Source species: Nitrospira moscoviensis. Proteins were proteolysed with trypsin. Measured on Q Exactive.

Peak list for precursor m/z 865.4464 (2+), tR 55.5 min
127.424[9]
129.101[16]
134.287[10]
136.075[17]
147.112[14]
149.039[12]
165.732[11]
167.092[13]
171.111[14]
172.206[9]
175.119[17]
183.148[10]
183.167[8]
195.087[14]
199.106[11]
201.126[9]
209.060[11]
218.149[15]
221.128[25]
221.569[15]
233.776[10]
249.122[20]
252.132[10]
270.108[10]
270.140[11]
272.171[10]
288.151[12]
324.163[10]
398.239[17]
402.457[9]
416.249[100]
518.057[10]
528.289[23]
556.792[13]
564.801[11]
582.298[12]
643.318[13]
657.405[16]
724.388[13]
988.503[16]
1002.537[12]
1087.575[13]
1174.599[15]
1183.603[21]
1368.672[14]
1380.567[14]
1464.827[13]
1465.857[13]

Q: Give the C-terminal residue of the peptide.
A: Lysine, written K.

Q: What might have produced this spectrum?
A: TFLGHSVAVEAAMPTAK
Match confidence: confident
Close rivals: none close

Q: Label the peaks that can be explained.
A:
129.10 y1-H2O
147.11 y1
167.09 internal-GH-CO
171.11 internal-LG
195.09 internal-GH
199.11 internal-PT
201.13 y2-NH3
218.15 y2
221.13 a2
249.12 b2
324.16 internal-HSV
398.24 y4-H2O
416.25 y4
556.79 b11^2+
643.32 b6
724.39 b7-H2O
988.50 y10
1087.58 y11
1174.60 y12
1183.60 b12
1368.67 y14

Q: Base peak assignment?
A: Ion y4 is the peak at m/z 416.249: the last 4 residues (PTAK), charge 1+.